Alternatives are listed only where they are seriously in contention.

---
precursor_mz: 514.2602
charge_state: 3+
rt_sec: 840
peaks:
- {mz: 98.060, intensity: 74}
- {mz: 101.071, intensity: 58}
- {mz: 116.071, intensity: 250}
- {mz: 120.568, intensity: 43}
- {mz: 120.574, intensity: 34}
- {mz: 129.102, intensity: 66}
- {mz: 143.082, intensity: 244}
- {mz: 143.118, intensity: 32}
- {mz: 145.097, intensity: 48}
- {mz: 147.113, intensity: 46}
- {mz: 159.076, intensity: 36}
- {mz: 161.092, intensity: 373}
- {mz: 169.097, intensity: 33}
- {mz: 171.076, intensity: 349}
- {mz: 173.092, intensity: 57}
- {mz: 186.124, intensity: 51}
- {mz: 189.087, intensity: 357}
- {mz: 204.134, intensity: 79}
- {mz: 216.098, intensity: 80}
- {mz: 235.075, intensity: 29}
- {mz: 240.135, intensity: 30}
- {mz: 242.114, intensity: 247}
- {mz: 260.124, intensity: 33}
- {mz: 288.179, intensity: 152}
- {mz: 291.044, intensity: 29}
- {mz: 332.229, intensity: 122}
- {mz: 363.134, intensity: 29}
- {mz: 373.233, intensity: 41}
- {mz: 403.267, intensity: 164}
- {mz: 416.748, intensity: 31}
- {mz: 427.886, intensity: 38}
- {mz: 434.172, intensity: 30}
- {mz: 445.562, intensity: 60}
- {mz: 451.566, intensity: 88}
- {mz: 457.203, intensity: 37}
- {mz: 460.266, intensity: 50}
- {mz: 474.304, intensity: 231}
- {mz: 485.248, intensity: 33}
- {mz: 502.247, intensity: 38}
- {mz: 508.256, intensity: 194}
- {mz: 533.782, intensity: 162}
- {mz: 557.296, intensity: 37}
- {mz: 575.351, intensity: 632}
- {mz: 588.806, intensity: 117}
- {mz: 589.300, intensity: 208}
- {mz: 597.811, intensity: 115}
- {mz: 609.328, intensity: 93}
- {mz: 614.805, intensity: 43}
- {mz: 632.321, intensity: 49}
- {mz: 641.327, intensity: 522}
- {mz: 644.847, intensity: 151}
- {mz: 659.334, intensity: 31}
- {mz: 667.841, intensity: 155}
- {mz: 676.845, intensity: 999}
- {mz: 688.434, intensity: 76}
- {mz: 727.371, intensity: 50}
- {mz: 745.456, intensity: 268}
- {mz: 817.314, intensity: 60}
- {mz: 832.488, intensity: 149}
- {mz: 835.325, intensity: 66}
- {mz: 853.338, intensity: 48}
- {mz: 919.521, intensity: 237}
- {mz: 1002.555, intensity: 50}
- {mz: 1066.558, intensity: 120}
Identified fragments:
101.07  Imm-Q
129.10  y1-H2O
143.08  int(AA)
145.10  int(TA-CO)
147.11  y1
159.08  int(AS)
161.09  a2
171.08  b2-H2O
173.09  int(TA)
189.09  b2
216.10  int(SQ)
235.08  int(M[Oxidation]S)
242.11  b3-H2O
260.12  b3
288.18  y5++
332.23  y2
363.13  int(SQM[Oxidation])
373.23  y7++
403.27  y3
416.75  y8++
427.89  y12+++
434.17  int(ASQM[Oxidation])
451.57  y13+++
457.20  b5-H2O
460.27  y9++
474.30  y4
485.25  y14+++
508.26  p-H2O+++
533.78  y10++
575.35  y5
588.81  y11-H2O++
589.30  y11-NH3++
597.81  y11++
609.33  y12-CH4SO++
632.32  y12-H2O++
641.33  y12++
644.85  y13-CH4SO++
667.84  y13-H2O++
676.85  y13++
688.43  y6
727.37  y14++
745.46  y7
832.49  y8
835.33  b9-H2O
853.34  b9
919.52  y9
1002.56  y10-CH4SO
1066.56  y10
Top candidate: STASQM[Oxidation]SSGITAAK[Carbamidomethyl]K
Conf.: leaning, 65%
Not ruled out: STASQM[Oxidation]SSGITAAKK[Carbamidomethyl] (doubtful, 10%); anything else (doubtful, 25%)
The doubt is over which residue is modified.
Observed mass: 1539.759 Da

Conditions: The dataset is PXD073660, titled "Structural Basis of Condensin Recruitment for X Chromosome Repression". The biological source of the sample is Caenorhabditis elegans. The sample: treatment: BS3 cross-linking; dose: 0.5 mM BS3; extract: in-gel trypsin digest of cross-linked bands. Proteins were digested with trypsin. Spectra were acquired on Orbitrap Ascend.